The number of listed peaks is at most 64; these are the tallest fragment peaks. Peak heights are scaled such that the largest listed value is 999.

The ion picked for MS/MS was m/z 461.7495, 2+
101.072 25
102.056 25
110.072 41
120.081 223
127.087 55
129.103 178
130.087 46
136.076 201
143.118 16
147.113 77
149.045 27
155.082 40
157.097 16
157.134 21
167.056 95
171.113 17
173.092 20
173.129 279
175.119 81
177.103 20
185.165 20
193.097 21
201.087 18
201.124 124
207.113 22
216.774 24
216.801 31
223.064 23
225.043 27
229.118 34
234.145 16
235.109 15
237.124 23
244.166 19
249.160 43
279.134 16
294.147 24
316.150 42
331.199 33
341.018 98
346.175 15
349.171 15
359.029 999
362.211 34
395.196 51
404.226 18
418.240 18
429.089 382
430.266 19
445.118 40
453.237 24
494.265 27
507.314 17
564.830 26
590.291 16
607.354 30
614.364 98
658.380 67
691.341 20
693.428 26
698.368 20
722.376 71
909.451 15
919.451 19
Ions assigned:
147.113	y1+
294.147	y2+
395.196	y3+
494.265	y4+
607.354	y5+
722.376	y6+
201.124	b2+
316.150	b3+
129.103	y1-H2O+
130.087	y1-NH3+
331.199	y3-CH4SO+
430.266	y4-CH4SO+
658.380	y6-CH4SO+
173.129	a2+
453.237	prec-NH3++
Possible sequences:
1. SLDLVTM(+15.99)K - very strong
Formula: C39H71N9O14S

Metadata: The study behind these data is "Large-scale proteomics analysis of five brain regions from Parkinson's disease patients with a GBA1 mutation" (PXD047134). This sample is of Homo sapiens origin. Recorded for this sample: material: brain tissue; clinical group: idiopathic Parkinson's disease. Peptides were generated by digestion with trypsin. For these measurements the instrument was Q Exactive HF and fragmentation was done by HCD.